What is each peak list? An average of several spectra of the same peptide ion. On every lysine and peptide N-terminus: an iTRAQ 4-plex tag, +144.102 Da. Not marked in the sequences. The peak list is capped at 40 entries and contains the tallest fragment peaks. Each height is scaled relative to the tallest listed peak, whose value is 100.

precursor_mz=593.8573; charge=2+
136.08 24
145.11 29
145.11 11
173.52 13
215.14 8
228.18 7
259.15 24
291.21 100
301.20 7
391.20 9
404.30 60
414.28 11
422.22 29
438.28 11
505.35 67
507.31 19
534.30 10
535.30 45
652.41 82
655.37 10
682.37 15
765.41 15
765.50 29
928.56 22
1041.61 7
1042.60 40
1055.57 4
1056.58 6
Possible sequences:
  NYLFTIK (secure)
Calculated mass: 1185.7001 Da
Explained intensity: 79%
Protein: Merozoite surface protein 1 (MSP1, Q8I0U8)
Protein positions: 149-155
Assigned peaks: 136.08: imm. Y, 145.11: whole tag, 215.14: TI internal, 259.15: b1, 291.21: y1, 404.30: y2, 422.22: b2, 505.35: y3, 507.31: a3, 535.30: b3, 652.41: y4, 682.37: b4, 765.41: b5-H2O, 765.50: y5, 928.56: y6

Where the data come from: Source species: Plasmodium falciparum. Fragmentation technique: HCD.